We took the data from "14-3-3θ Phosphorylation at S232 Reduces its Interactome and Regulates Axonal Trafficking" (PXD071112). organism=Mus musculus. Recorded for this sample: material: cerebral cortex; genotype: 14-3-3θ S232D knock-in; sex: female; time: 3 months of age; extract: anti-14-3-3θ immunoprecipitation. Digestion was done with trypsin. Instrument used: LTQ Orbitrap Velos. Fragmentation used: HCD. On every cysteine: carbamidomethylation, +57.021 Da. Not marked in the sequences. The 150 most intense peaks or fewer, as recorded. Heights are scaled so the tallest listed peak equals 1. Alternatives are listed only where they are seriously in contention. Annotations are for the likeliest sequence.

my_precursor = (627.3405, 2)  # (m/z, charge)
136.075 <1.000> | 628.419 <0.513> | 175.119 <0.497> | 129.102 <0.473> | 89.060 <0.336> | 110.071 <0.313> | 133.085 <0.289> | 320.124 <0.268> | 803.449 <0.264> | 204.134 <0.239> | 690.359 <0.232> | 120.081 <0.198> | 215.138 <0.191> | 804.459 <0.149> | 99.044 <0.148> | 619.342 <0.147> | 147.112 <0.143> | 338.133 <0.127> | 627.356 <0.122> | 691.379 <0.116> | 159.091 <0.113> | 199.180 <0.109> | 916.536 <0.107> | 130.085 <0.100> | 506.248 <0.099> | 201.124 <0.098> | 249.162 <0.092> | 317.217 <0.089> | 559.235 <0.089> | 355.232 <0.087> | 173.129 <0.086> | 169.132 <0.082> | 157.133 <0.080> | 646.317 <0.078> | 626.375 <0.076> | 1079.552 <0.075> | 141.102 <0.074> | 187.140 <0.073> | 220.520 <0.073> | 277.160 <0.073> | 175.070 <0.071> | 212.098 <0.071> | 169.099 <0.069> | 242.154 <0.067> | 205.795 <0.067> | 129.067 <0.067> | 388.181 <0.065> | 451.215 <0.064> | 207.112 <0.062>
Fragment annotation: 175.119: y1, 506.248: y4, 619.342: y5, 690.359: y6, 803.449: y7, 916.536: y8, 175.070: b2, 338.133: b3, 451.215: b4, 1079.552: b10, 388.181: y3-17, 320.124: b3-18, 136.075: Y immonium, 804.459: y7+i
Matches:
* SSYLLAITTER, high
Monoisotopic mass: 1252.6663 Da | Error: +0.1 ppm | Explained intensity: 39% | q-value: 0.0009 | Observed mass: 1252.666 Da | Stretches of unproven order: T8-E10